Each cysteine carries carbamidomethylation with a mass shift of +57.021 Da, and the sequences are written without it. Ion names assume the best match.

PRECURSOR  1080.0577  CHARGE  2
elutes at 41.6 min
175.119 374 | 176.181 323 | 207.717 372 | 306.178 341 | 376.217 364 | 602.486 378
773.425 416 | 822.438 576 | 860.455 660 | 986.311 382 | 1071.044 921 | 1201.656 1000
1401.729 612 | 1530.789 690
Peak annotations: {"175.12": "y1", "773.43": "y6", "860.46": "y7", "1201.66": "y11", "1401.73": "y13", "1530.79": "y14", "822.44": "y15++", "1071.04": "precursor-H2O++"}
Hits: {"ELSADLEAEGGVKSPEMLKR": "90%"}
Modified residues: none
Elemental formula: C91H155N25O33S
Mass error: +3.2 ppm
Backbone bonds with an ion: 7 of 19
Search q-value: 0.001
Protein: Nephrocystin 3-like N-terminal domain-containing protein (ASPBRDRAFT_162737, A0A1L9U5M6)
Location: 988-1007
Protein's organism: Aspergillus brasiliensis
Measured neutral mass: 2158.101 Da

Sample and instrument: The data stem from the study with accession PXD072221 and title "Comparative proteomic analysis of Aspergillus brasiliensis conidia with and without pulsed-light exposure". Organism of origin: Aspergillus brasiliensis CBS 101740. Sample conditions: strain: CBS 101740; material: conidia; treatment: untreated control; dose: 0 J/cm2. The protease here was trypsin. For these measurements the instrument was Q Exactive HF.